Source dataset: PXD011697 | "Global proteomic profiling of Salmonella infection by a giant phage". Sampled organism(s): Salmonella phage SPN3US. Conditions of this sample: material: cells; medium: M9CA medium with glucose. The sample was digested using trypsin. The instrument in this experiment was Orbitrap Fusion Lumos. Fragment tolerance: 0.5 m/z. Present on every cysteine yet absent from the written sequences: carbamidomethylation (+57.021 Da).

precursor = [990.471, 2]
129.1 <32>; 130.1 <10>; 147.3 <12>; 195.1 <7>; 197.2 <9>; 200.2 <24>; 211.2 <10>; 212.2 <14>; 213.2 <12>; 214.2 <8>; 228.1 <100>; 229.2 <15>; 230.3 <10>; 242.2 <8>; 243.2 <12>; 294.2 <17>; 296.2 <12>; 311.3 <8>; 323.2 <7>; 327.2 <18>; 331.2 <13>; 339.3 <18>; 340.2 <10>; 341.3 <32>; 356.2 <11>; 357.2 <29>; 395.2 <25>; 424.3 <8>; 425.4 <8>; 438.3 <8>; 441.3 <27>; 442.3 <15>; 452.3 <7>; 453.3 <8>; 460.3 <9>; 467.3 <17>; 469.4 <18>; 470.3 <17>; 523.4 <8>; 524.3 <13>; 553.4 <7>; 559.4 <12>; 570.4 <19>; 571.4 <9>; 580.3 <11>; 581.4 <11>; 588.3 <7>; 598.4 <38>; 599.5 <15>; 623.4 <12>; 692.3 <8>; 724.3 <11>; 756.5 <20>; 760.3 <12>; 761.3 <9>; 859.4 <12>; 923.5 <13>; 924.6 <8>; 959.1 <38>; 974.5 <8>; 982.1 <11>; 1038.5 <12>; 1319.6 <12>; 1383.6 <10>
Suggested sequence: KLNIEPNDFNGDVETM[+15.9949]K
Match probability: 99%
PTMs: oxidation on M16; Chemical formula: C84H134N22O31S; Calculated mass: 1978.9306 Da; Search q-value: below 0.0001; Protein match: Uncharacterized protein (SPN3US_0029, G5DEC2); Residues: 26-42; Organism: Salmonella phage; Precursor neutral mass: 1978.927 Da; Order not shown by the fragments: K1-L2, P6-D8, F9-D12
Matched peaks: 129.1 = y1-H2O, 147.3 = y1, 242.2 = b2, 294.2 = y2, 339.3 = b3-NH3, 356.2 = b3, 395.2 = y3, 441.3 = a4, 452.3 = b4-NH3, 469.4 = b4, 524.3 = y4, 570.4 = a5, 580.3 = b5-H2O, 581.4 = b5-NH3, 598.4 = b5, 599.5 = b5 isotope, 623.4 = y5, 756.5 = y13++, 924.6 = b8, 1038.5 = y9-H2O